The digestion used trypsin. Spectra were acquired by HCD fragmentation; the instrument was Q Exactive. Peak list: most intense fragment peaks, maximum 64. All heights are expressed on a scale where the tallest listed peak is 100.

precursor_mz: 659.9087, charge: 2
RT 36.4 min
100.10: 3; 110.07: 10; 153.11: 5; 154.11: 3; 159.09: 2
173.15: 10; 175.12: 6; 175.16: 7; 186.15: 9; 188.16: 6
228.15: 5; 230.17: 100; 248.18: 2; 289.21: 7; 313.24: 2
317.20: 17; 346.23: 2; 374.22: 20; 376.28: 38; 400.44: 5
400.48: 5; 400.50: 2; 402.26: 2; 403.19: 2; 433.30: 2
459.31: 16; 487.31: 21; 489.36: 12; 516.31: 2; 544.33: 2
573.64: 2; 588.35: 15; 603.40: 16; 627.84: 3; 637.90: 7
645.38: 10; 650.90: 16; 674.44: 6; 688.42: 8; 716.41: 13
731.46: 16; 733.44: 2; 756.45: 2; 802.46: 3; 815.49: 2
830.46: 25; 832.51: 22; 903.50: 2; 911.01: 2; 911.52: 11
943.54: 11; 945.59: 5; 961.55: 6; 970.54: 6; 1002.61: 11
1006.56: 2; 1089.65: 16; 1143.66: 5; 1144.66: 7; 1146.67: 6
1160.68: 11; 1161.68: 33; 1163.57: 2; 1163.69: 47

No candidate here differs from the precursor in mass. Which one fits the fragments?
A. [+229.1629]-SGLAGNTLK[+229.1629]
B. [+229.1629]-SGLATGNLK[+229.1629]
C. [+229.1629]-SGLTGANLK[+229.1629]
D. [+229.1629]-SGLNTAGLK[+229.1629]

C fits best. b and y ions matched: 10 for A, 12 for B, 16 for C and 10 for D.

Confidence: 95%
Runners-up: [+229.1629]-SGLTGANIK[+229.1629] (5%)
What each peak is (first sequence):
cleaved tag	230.17
y1	376.28
b7	830.46
y6	832.51
b3	487.31
b2	374.22
b1	317.20
a3	459.31
y3	603.40
precursor-H2O++	650.90
y5	731.46
b4	588.35
b6	716.41
y2	489.36
y8	1002.61
b8	943.54
b5	645.38
a6	688.42
a1	289.21
y4	674.44
y7	945.59
a7	802.46
a2	346.23
y6-NH3	815.49